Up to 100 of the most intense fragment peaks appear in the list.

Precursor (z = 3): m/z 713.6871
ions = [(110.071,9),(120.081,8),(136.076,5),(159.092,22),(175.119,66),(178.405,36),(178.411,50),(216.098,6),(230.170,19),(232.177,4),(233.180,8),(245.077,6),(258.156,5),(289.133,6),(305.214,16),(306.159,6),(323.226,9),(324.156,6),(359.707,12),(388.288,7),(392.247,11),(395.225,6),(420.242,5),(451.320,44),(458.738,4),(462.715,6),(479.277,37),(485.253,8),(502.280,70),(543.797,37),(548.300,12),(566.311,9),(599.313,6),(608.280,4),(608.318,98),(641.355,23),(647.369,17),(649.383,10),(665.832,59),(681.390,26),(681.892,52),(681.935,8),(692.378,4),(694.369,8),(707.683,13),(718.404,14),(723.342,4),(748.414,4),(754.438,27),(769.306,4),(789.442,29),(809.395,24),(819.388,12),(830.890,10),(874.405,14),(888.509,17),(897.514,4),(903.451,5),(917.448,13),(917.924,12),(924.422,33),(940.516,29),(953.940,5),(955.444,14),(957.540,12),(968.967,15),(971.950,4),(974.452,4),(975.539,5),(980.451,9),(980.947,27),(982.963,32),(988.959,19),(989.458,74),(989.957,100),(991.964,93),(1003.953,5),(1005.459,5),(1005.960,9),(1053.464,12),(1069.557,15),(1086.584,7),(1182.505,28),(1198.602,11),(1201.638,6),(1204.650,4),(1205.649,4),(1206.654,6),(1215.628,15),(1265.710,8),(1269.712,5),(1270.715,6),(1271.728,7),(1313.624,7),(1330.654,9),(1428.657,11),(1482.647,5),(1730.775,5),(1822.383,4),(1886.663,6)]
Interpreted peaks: y1 +R = 175.119, y2 +M = 306.159, y4 +PV = 502.280, y7 +WLR = 957.540, y8 +E = 1086.584, y8++ = 543.797, y9 +E = 1215.628, y9++ = 608.318, y10 +D = 1330.654, y10++ = 665.832, y11++ +D = 723.342, y13++ +SQ = 830.890, y14++ +S = 874.405, b1 +[+304.2071]-S = 392.247, b2 +S = 479.277, b3 +S = 566.311, b4 +Q = 694.369, b5 +D = 809.395, b6 +D = 924.422, b7 +E = 1053.464, b8 +E = 1182.505, b11++ +WLR = 819.388, b13++ +PV = 917.448, b14++ +M = 982.963, y2-NH3 = 289.133, y4-NH3 = 485.253, y5-NH3 = 641.355, y6-NH3 = 754.438, y7-NH3 = 940.516, y8-NH3 = 1069.557, y9-NH3 = 1198.602, y9-H2O++ = 599.313, y10-NH3 = 1313.624, y11-NH3 = 1428.657, y14-NH3 = 1730.775, b3-H2O = 548.300, b14-NH3++ = 974.452, precursor-H2O+++ = 707.683, int. SQ = 216.098, int. DE = 245.077, immonium W = 159.092, whole tag = 305.214
Peptide: [+304.2071]-SSSQDDEEWLRPVMR [very strong, 99%]
Formula: C84[13C]7H144N24[15N]2O31S
Monoisotopic mass: 2138.0387 Da
Mass error: +0.4 ppm
Share of listed intensity explained: 49%
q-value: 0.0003
Neutral mass: 2138.039 Da

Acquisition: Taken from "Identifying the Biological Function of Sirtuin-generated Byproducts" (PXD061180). Biological source: Homo sapiens. Enzyme: trypsin. The fragmentation method was HCD, and the measurements were made on Orbitrap Fusion Lumos.